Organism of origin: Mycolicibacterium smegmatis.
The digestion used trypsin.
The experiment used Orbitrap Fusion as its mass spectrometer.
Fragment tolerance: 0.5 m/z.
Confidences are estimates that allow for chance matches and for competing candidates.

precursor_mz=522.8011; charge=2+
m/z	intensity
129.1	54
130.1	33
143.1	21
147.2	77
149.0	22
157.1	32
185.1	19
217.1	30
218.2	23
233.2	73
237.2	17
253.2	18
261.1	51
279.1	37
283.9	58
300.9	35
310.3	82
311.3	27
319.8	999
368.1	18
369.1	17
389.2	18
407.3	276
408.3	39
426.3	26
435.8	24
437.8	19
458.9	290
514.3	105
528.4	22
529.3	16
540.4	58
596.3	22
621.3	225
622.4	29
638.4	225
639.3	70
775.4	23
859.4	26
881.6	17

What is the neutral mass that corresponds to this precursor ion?
Result 1043.588 Da; calc: (m/z − 1.00728) × 2.

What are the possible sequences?
1. LRRPDPYK 99%

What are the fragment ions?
{"147.2": "y(1)", "310.3": "y(2)", "407.3": "y(3)", "775.4": "y(6)", "426.3": "b(3)", "638.4": "b(5)", "319.8": "b(5)²⁺", "129.1": "y(1)-H2O", "389.2": "y(3)-H2O", "253.2": "b(2)-NH3", "621.3": "b(5)-NH3", "622.4": "b(5)-NH3 13C", "639.3": "b(5) 13C"}

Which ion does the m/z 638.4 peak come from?
The peak at m/z 638.4 is the ion b(5), which here means the first 5 residues (LRRPD), charge 1+.

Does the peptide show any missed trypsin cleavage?
The peptide has 1, after R2.

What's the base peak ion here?
m/z 319.8 is due to b(5)²⁺, that is, the first 5 residues (LRRPD), charge 2+.